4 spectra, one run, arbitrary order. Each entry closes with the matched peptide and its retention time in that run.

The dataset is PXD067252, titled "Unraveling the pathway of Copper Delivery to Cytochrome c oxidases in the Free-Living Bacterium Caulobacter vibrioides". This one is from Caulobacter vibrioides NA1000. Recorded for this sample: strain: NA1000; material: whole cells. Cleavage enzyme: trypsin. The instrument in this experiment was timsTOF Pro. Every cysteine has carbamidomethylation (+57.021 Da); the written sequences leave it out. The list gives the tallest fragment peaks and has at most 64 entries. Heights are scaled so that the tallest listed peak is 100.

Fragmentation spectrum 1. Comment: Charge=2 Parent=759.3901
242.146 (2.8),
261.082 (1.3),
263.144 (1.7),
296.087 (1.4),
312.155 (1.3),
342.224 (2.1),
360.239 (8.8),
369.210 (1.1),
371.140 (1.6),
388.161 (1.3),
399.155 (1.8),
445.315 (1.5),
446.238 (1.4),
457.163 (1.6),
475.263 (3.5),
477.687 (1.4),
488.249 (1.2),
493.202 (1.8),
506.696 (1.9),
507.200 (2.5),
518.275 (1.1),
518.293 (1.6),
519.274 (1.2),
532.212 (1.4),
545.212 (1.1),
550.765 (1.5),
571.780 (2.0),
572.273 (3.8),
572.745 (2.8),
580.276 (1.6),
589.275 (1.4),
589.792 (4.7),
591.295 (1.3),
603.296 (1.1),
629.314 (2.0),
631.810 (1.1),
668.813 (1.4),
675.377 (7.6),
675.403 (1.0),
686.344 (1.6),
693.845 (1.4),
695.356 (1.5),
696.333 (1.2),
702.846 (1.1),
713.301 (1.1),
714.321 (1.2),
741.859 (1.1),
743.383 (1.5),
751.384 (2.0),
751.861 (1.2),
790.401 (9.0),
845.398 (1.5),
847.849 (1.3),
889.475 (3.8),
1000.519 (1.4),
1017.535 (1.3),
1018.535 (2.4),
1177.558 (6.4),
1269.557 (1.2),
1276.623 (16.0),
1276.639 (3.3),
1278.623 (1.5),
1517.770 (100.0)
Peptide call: LQVCQVDTVDGRK, probability 0.99
Explained peaks:
242.146 (2.8) <b2>,
261.082 (1.3) <unassigned>,
263.144 (1.7) <unassigned>,
296.087 (1.4) <unassigned>,
312.155 (1.3) <unassigned>,
342.224 (2.1) <y3-H2O>,
360.239 (8.8) <y3>,
369.210 (1.1) <unassigned>,
371.140 (1.6) <unassigned>,
388.161 (1.3) <unassigned>,
399.155 (1.8) <unassigned>,
445.315 (1.5) <unassigned>,
446.238 (1.4) <unassigned>,
457.163 (1.6) <unassigned>,
475.263 (3.5) <y4>,
477.687 (1.4) <unassigned>,
488.249 (1.2) <unassigned>,
493.202 (1.8) <unassigned>,
506.696 (1.9) <unassigned>,
507.200 (2.5) <unassigned>,
518.275 (1.1) <unassigned>,
518.293 (1.6) <unassigned>,
519.274 (1.2) <unassigned>,
532.212 (1.4) <unassigned>,
545.212 (1.1) <unassigned>,
550.765 (1.5) <unassigned>,
571.780 (2.0) <unassigned>,
572.273 (3.8) <unassigned>,
572.745 (2.8) <unassigned>,
580.276 (1.6) <y10-H2O++>,
589.275 (1.4) <y10++>,
589.792 (4.7) <unassigned>,
591.295 (1.3) <unassigned>,
603.296 (1.1) <unassigned>,
629.314 (2.0) <b5>,
631.810 (1.1) <unassigned>,
668.813 (1.4) <unassigned>,
675.377 (7.6) <y6>,
675.403 (1.0) <unassigned>,
686.344 (1.6) <b12++>,
693.845 (1.4) <y12-H2O++>,
695.356 (1.5) <unassigned>,
696.333 (1.2) <unassigned>,
702.846 (1.1) <y12++>,
713.301 (1.1) <unassigned>,
714.321 (1.2) <unassigned>,
741.859 (1.1) <unassigned>,
743.383 (1.5) <unassigned>,
751.384 (2.0) <unassigned>,
751.861 (1.2) <unassigned>,
790.401 (9.0) <y7>,
845.398 (1.5) <unassigned>,
847.849 (1.3) <unassigned>,
889.475 (3.8) <y8>,
1000.519 (1.4) <y9-NH3>,
1017.535 (1.3) <y9>,
1018.535 (2.4) <unassigned>,
1177.558 (6.4) <y10>,
1269.557 (1.2) <unassigned>,
1276.623 (16.0) <unassigned>,
1276.639 (3.3) <y11>,
1278.623 (1.5) <unassigned>,
1517.770 (100.0) <precursor>
Recorded at 23.4 min

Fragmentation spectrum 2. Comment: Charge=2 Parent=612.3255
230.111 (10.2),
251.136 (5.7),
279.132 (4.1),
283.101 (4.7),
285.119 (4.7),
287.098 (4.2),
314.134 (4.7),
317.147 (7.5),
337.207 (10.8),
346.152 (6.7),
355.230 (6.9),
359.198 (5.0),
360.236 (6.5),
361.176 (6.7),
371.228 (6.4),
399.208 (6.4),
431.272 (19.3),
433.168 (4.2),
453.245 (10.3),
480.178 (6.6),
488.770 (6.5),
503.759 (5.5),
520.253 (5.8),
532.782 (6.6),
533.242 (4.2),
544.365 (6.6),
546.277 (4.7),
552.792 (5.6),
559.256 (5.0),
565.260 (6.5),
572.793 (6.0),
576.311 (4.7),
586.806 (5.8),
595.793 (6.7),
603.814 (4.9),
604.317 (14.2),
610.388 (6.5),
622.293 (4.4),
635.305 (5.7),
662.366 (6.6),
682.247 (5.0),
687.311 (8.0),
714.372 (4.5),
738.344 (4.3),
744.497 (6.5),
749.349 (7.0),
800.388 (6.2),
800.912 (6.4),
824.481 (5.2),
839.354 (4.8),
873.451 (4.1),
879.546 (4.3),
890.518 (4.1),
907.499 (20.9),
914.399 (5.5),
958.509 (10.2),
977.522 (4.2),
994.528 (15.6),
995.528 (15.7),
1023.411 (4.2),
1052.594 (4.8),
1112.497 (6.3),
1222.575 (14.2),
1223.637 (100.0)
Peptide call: TQSSFELAGKR, probability 0.99
Explained peaks:
230.111 (10.2) <b2>,
251.136 (5.7) <unassigned>,
279.132 (4.1) <unassigned>,
283.101 (4.7) <unassigned>,
285.119 (4.7) <unassigned>,
287.098 (4.2) <unassigned>,
314.134 (4.7) <unassigned>,
317.147 (7.5) <b3>,
337.207 (10.8) <y6++>,
346.152 (6.7) <unassigned>,
355.230 (6.9) <unassigned>,
359.198 (5.0) <unassigned>,
360.236 (6.5) <y3>,
361.176 (6.7) <unassigned>,
371.228 (6.4) <unassigned>,
399.208 (6.4) <unassigned>,
431.272 (19.3) <y4>,
433.168 (4.2) <unassigned>,
453.245 (10.3) <unassigned>,
480.178 (6.6) <unassigned>,
488.770 (6.5) <y9-H2O++>,
503.759 (5.5) <unassigned>,
520.253 (5.8) <unassigned>,
532.782 (6.6) <unassigned>,
533.242 (4.2) <b5-H2O>,
544.365 (6.6) <y5>,
546.277 (4.7) <unassigned>,
552.792 (5.6) <y10-H2O++>,
559.256 (5.0) <unassigned>,
565.260 (6.5) <unassigned>,
572.793 (6.0) <unassigned>,
576.311 (4.7) <unassigned>,
586.806 (5.8) <unassigned>,
595.793 (6.7) <unassigned>,
603.814 (4.9) <precursor-NH3++>,
604.317 (14.2) <unassigned>,
610.388 (6.5) <unassigned>,
622.293 (4.4) <unassigned>,
635.305 (5.7) <unassigned>,
662.366 (6.6) <unassigned>,
682.247 (5.0) <unassigned>,
687.311 (8.0) <unassigned>,
714.372 (4.5) <unassigned>,
738.344 (4.3) <unassigned>,
744.497 (6.5) <unassigned>,
749.349 (7.0) <unassigned>,
800.388 (6.2) <unassigned>,
800.912 (6.4) <unassigned>,
824.481 (5.2) <unassigned>,
839.354 (4.8) <unassigned>,
873.451 (4.1) <unassigned>,
879.546 (4.3) <unassigned>,
890.518 (4.1) <unassigned>,
907.499 (20.9) <y8>,
914.399 (5.5) <unassigned>,
958.509 (10.2) <unassigned>,
977.522 (4.2) <y9-NH3>,
994.528 (15.6) <y9>,
995.528 (15.7) <y9 isotope>,
1023.411 (4.2) <unassigned>,
1052.594 (4.8) <unassigned>,
1112.497 (6.3) <unassigned>,
1222.575 (14.2) <unassigned>,
1223.637 (100.0) <precursor>
Recorded at 20.8 min

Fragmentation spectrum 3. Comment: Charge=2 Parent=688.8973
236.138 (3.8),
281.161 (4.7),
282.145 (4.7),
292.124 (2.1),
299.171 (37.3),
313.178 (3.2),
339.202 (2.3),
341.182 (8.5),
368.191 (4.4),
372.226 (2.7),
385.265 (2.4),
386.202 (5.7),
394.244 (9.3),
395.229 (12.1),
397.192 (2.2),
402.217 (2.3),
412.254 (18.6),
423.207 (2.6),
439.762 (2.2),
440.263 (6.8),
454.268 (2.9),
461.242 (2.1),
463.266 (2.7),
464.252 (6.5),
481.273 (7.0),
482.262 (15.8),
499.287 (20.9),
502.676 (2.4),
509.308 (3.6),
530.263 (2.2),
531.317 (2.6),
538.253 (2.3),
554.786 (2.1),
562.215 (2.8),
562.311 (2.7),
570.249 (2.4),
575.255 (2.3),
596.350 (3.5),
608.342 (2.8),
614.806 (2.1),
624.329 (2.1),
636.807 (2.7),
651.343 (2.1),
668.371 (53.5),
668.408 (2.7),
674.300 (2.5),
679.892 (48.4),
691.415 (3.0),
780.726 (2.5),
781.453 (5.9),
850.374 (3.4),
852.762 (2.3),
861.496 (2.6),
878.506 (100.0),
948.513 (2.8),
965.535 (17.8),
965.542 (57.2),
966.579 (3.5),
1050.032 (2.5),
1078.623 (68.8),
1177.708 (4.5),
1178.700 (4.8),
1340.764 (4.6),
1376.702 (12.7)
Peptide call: QAVLSPLPLGPER, probability 0.99
Explained peaks:
236.138 (3.8) <unassigned>,
281.161 (4.7) <b3-H2O>,
282.145 (4.7) <b3-NH3>,
292.124 (2.1) <unassigned>,
299.171 (37.3) <b3>,
313.178 (3.2) <unassigned>,
339.202 (2.3) <unassigned>,
341.182 (8.5) <unassigned>,
368.191 (4.4) <unassigned>,
372.226 (2.7) <unassigned>,
385.265 (2.4) <unassigned>,
386.202 (5.7) <unassigned>,
394.244 (9.3) <b4-H2O>,
395.229 (12.1) <b4-NH3>,
397.192 (2.2) <unassigned>,
402.217 (2.3) <unassigned>,
412.254 (18.6) <b4>,
423.207 (2.6) <unassigned>,
439.762 (2.2) <y8++>,
440.263 (6.8) <unassigned>,
454.268 (2.9) <unassigned>,
461.242 (2.1) <unassigned>,
463.266 (2.7) <unassigned>,
464.252 (6.5) <unassigned>,
481.273 (7.0) <b5-H2O>,
482.262 (15.8) <b5-NH3>,
499.287 (20.9) <b5>,
502.676 (2.4) <unassigned>,
509.308 (3.6) <unassigned>,
530.263 (2.2) <unassigned>,
531.317 (2.6) <unassigned>,
538.253 (2.3) <unassigned>,
554.786 (2.1) <unassigned>,
562.215 (2.8) <unassigned>,
562.311 (2.7) <unassigned>,
570.249 (2.4) <unassigned>,
575.255 (2.3) <unassigned>,
596.350 (3.5) <unassigned>,
608.342 (2.8) <unassigned>,
614.806 (2.1) <unassigned>,
624.329 (2.1) <unassigned>,
636.807 (2.7) <unassigned>,
651.343 (2.1) <y6-NH3>,
668.371 (53.5) <y6>,
668.408 (2.7) <unassigned>,
674.300 (2.5) <unassigned>,
679.892 (48.4) <precursor-H2O++>,
691.415 (3.0) <b7-H2O>,
780.726 (2.5) <unassigned>,
781.453 (5.9) <y7>,
850.374 (3.4) <unassigned>,
852.762 (2.3) <unassigned>,
861.496 (2.6) <unassigned>,
878.506 (100.0) <y8>,
948.513 (2.8) <y9-NH3>,
965.535 (17.8) <unassigned>,
965.542 (57.2) <y9>,
966.579 (3.5) <unassigned>,
1050.032 (2.5) <unassigned>,
1078.623 (68.8) <y10>,
1177.708 (4.5) <y11>,
1178.700 (4.8) <unassigned>,
1340.764 (4.6) <unassigned>,
1376.702 (12.7) <unassigned>
Recorded at 38.7 min

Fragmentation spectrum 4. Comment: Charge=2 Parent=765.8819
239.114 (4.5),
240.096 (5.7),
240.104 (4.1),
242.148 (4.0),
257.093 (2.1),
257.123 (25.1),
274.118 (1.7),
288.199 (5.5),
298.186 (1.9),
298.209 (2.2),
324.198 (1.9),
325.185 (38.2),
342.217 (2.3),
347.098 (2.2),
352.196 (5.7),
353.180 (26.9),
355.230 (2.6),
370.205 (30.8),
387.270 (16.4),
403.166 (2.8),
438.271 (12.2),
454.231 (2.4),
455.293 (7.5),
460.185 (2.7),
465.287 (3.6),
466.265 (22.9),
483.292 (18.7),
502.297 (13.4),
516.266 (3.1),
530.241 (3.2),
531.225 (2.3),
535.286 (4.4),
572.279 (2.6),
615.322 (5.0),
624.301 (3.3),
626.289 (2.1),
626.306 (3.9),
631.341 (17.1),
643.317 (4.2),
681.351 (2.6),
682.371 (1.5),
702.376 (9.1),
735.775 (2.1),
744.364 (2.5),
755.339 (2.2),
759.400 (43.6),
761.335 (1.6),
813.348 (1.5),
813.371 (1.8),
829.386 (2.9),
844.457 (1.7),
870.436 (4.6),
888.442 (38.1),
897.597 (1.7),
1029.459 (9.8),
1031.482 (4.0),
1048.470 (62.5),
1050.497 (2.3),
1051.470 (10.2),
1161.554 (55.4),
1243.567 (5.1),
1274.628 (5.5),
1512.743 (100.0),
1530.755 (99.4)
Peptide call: QGAILCEGAEDVLR, probability 0.99
Explained peaks:
239.114 (4.5) <b3-H2O>,
240.096 (5.7) <b3-NH3>,
240.104 (4.1) <unassigned>,
242.148 (4.0) <int(GAI)>,
257.093 (2.1) <unassigned>,
257.123 (25.1) <b3>,
274.118 (1.7) <unassigned>,
288.199 (5.5) <y2>,
298.186 (1.9) <unassigned>,
298.209 (2.2) <unassigned>,
324.198 (1.9) <unassigned>,
325.185 (38.2) <unassigned>,
342.217 (2.3) <unassigned>,
347.098 (2.2) <unassigned>,
352.196 (5.7) <b4-H2O>,
353.180 (26.9) <b4-NH3>,
355.230 (2.6) <int(GAIL)>,
370.205 (30.8) <b4>,
387.270 (16.4) <y3>,
403.166 (2.8) <int(LCE)>,
438.271 (12.2) <unassigned>,
454.231 (2.4) <unassigned>,
455.293 (7.5) <a5>,
460.185 (2.7) <int(LCEG)>,
465.287 (3.6) <b5-H2O>,
466.265 (22.9) <b5-NH3>,
483.292 (18.7) <b5>,
502.297 (13.4) <y4>,
516.266 (3.1) <unassigned>,
530.241 (3.2) <unassigned>,
531.225 (2.3) <unassigned>,
535.286 (4.4) <unassigned>,
572.279 (2.6) <y10-H2O++>,
615.322 (5.0) <unassigned>,
624.301 (3.3) <unassigned>,
626.289 (2.1) <b6-NH3>,
626.306 (3.9) <unassigned>,
631.341 (17.1) <y5>,
643.317 (4.2) <b6>,
681.351 (2.6) <unassigned>,
682.371 (1.5) <unassigned>,
702.376 (9.1) <y6>,
735.775 (2.1) <unassigned>,
744.364 (2.5) <unassigned>,
755.339 (2.2) <b7-NH3>,
759.400 (43.6) <y7>,
761.335 (1.6) <unassigned>,
813.348 (1.5) <unassigned>,
813.371 (1.8) <unassigned>,
829.386 (2.9) <b8>,
844.457 (1.7) <unassigned>,
870.436 (4.6) <y8-H2O>,
888.442 (38.1) <y8>,
897.597 (1.7) <unassigned>,
1029.459 (9.8) <b10>,
1031.482 (4.0) <unassigned>,
1048.470 (62.5) <y9>,
1050.497 (2.3) <unassigned>,
1051.470 (10.2) <unassigned>,
1161.554 (55.4) <y10>,
1243.567 (5.1) <b12>,
1274.628 (5.5) <y11>,
1512.743 (100.0) <unassigned>,
1530.755 (99.4) <precursor>
Recorded at 36.2 min